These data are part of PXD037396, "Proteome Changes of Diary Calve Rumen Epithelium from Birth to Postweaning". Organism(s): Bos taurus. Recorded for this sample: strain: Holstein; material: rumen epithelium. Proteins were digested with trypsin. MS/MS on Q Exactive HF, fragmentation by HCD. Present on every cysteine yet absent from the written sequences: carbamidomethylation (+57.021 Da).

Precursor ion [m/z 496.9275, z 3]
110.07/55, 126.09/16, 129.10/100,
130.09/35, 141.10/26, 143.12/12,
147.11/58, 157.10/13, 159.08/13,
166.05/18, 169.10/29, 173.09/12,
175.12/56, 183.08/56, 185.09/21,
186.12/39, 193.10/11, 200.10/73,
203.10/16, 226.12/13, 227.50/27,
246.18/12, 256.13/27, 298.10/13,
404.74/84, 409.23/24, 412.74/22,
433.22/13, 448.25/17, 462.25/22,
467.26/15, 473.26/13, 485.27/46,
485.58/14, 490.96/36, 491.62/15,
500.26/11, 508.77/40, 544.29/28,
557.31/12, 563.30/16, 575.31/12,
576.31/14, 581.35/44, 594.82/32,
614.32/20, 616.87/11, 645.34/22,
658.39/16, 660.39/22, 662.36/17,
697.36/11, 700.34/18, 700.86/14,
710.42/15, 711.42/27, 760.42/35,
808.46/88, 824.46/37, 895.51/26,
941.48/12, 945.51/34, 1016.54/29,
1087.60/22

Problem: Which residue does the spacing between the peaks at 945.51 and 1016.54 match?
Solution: The step is 71.03; alanine (A) has residue mass 71.04 and matches it.

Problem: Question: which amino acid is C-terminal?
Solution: K, lysine.

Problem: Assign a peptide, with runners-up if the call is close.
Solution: AQTTAAGQGKEEAVK (prob. 99%)

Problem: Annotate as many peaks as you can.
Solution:
ion	m/z
y1-H2O	129.10
y1-NH3	130.09
y1	147.11
b2-NH3	183.08
b2	200.10
y2	246.18
y9 2+	473.26
y10-NH3 2+	500.26
y10 2+	508.77
y11 2+	544.29
y5	575.31
y12 2+	594.82
y13 2+	645.34
y14-NH3 2+	700.86
y7	760.42
y9	945.51
y10	1016.54

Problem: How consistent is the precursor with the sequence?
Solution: Calc. m/z 496.9266, error +1.8 ppm.

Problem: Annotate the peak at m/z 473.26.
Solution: m/z 473.26 is y9 2+: the last 9 residues (GQGKEEAVK), charge 2+.